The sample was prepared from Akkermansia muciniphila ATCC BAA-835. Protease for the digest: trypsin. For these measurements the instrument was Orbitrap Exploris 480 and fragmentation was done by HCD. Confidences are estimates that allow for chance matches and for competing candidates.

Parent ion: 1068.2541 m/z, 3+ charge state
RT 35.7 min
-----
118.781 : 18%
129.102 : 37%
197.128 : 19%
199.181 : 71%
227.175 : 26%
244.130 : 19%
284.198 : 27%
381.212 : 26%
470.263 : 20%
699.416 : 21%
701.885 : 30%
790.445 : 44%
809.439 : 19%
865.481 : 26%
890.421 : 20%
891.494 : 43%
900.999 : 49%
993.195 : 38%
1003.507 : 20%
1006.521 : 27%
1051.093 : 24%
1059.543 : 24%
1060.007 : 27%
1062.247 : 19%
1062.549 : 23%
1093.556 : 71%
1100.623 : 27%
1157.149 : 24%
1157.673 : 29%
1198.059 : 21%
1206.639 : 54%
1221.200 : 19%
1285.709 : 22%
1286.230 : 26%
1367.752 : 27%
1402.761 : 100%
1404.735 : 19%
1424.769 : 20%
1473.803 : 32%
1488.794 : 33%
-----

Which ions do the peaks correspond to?
y3 381.212
y7 790.445
y8 891.494
y9 1006.521
y10 1093.556
y11 1206.639
y13 1402.761
y13++ 701.885
y14 1473.803
y20++ 1051.093
y21++ 1100.623
y22++ 1157.149
y23++ 1221.200
y24++ 1285.709
y26++ 1424.769
b2 227.175
b3 284.198
b5 470.263
b8 890.421
b9 1003.507
b14 1488.794
b16++ 865.481
b17++ 900.999
y1-H2O 129.102
a2 199.181
precursor-H2O+++ 1062.247
int PV 197.128

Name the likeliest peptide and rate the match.
* LLGADYEQLVNSKGKIAPVISDTPVNVSFK	very high, 99%